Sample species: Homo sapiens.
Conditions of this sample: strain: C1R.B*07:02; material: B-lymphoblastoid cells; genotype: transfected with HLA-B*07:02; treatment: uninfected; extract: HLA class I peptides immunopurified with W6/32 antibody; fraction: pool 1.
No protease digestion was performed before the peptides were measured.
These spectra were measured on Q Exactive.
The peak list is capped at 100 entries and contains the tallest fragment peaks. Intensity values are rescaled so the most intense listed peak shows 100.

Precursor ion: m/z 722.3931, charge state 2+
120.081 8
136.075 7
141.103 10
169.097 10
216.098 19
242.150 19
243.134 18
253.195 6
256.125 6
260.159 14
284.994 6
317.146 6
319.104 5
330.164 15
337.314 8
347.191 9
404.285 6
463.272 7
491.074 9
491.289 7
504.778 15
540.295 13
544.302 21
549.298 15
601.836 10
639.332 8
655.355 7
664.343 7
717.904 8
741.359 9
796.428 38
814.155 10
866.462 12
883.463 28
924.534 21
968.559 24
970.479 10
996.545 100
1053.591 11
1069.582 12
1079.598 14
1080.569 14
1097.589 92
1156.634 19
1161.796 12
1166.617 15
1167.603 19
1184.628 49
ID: APSAARELSLTSQL
Reliability: 99%
Elemental formula: C61H106N18O22; Theoretical neutral mass: 1442.7729 Da; Mass error: -0.9 ppm; Explained intensity: 68%; From protein: CST complex subunit STN1 (STN1, Q9H668)
Fragment assignments: 141.103 = a2; 169.097 = b2; 216.098 = int. SQ; 242.150 = y2-H2O; 243.134 = y2-NH3; 256.125 = b3; 260.159 = y2; 317.146 = int. TSQ; 330.164 = y3-NH3; 347.191 = y3; 540.295 = b11-H2O++; 544.302 = y5-NH3; 549.298 = b11++; 796.428 = b8; 883.463 = b9; 996.545 = b10; 1080.569 = b11-NH3; 1097.589 = b11; 1156.634 = a12; 1166.617 = b12-H2O; 1167.603 = b12-NH3; 1184.628 = b12